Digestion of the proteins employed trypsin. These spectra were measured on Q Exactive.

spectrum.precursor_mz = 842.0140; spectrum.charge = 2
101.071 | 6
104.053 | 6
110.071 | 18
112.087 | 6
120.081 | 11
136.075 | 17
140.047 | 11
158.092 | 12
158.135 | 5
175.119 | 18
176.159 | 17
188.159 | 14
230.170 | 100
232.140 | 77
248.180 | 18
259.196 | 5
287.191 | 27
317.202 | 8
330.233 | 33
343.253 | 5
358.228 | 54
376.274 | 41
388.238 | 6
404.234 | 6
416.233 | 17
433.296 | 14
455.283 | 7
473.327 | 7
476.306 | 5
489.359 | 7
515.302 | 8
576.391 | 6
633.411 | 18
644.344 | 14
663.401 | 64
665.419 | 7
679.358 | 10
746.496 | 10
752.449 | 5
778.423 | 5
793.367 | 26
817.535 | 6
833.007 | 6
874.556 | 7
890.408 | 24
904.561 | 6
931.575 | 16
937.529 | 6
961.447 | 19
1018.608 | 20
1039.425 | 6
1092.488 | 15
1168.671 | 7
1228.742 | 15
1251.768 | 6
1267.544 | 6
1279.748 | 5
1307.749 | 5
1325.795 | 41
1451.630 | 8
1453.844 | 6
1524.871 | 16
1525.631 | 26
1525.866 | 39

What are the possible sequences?
[TMT6plex]-GAPPLSGGALGSLK[TMT6plex]
Reliability: 99%

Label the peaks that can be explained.
230.170 is whole tag | 663.401 is y12^2 | 358.228 is b2 | 376.274 is y1 | 1325.795 is y12 | 330.233 is a2 | 287.191 is b1 | 1018.608 is y9 | 633.411 is y4 | 931.575 is y8 | 1228.742 is y11 | 746.496 is y5 | 489.359 is y2 | 455.283 is b3 | 874.556 is y7 | 665.419 is b5 | 817.535 is y6 | 833.007 is precursor-H2O^2 | 576.391 is y3 | 937.529 is b9 | 1307.749 is b13 | 752.449 is b6 | 1279.748 is a13 | 259.196 is a1

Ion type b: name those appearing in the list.
b1, b2, b3, b5, b6, b9 and b13.